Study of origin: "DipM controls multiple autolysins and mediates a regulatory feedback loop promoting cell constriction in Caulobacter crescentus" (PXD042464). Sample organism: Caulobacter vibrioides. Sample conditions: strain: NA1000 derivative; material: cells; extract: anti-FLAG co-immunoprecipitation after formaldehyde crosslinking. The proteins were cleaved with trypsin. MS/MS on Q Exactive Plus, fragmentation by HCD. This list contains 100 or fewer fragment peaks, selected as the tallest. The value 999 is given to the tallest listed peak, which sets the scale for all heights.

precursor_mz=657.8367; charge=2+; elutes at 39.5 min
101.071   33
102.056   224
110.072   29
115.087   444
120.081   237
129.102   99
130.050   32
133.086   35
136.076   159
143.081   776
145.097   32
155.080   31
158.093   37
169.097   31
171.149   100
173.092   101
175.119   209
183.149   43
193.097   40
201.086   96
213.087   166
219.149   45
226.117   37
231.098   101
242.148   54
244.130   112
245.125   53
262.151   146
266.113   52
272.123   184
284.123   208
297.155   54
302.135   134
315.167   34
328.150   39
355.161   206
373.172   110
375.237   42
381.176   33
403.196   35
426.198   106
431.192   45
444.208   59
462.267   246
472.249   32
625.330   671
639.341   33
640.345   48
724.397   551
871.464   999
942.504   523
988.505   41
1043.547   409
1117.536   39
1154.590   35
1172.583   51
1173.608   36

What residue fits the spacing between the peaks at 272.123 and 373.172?
The gap amounts to 101.049; the matching residue is threonine (T) at residue mass 101.048.

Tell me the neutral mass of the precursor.
1313.659 Da, found by subtracting 1.00728 from the m/z and multiplying the difference by 2.

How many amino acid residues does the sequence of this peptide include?
A total of 12 residues.

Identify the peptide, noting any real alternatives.
AAETAFVYSISR - 99%

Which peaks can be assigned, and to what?
102.056	imm E
115.087	a2
120.081	imm F
136.076	imm Y
143.081	b2
145.097	int. TA-28
155.080	int. TA-18
158.093	y1-17
173.092	int. TA
175.119	y1
201.086	int. AE
213.087	int. ET-18
231.098	int. ET
244.130	a3
245.125	y2-17
262.151	y2
272.123	b3
284.123	int. AET-18
302.135	int. AET
355.161	b4-18
373.172	b4
375.237	y3
426.198	b5-18
444.208	b5
462.267	y4
625.330	y5
724.397	y6
871.464	y7
942.504	y8
1043.547	y9
1154.590	y10-18
1172.583	y10

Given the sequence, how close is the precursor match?
The m/z should be 657.8381 in theory, so the error is -2.1 ppm.